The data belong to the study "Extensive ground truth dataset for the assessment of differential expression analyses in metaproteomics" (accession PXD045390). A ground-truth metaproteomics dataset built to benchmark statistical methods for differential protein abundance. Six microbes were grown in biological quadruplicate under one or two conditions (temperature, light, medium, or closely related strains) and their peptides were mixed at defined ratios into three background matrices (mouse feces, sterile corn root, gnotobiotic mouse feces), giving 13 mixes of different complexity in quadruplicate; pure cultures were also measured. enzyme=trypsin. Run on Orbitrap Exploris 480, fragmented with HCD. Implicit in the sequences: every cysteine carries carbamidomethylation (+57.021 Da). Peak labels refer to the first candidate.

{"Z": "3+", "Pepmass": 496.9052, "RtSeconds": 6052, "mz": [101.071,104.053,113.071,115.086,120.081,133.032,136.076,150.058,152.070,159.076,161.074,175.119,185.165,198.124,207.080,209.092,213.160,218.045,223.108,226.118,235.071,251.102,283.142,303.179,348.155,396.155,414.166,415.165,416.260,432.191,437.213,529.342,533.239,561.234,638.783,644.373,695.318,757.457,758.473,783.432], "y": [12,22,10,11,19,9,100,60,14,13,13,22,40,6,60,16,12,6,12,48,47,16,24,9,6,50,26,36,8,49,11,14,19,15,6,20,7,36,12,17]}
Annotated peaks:
mz,ion
120.08,imm. F
175.12,y1
185.17,a2
213.16,b2
437.21,y3
638.78,y11^2
695.32,y12^2
Leading candidate: VLNDFGSPSIFDR, carrying a sodium ion in place of a proton (+21.982 Da) at an undetermined site (0.25)